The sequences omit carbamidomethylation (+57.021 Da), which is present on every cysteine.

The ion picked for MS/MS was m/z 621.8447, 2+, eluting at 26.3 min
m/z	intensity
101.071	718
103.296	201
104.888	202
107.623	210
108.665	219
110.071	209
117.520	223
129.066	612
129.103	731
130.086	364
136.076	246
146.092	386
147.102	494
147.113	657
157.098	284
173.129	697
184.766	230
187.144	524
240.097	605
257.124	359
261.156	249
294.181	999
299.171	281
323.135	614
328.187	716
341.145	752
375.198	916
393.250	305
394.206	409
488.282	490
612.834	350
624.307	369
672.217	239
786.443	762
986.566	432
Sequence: QQTVGQILNNK (confidence 99%)
Formula: C52H91N17O18
Monoisotopic mass: 1241.6728 Da
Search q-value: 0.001
Fragment ions: 101.07 -> a1; 129.10 -> y1-H2O; 130.09 -> y1-NH3; 147.11 -> y1; 157.10 -> internal VG; 240.10 -> b2-NH3; 257.12 -> b2; 261.16 -> y2; 299.17 -> internal GQI; 341.15 -> b3-NH3; 375.20 -> y3; 488.28 -> y4; 612.83 -> p-H2O^2; 624.31 -> b6-H2O; 786.44 -> y7; 986.57 -> y9

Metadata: Protein cleavage by trypsin. Instrument: Q Exactive HF; fragmentation: HCD.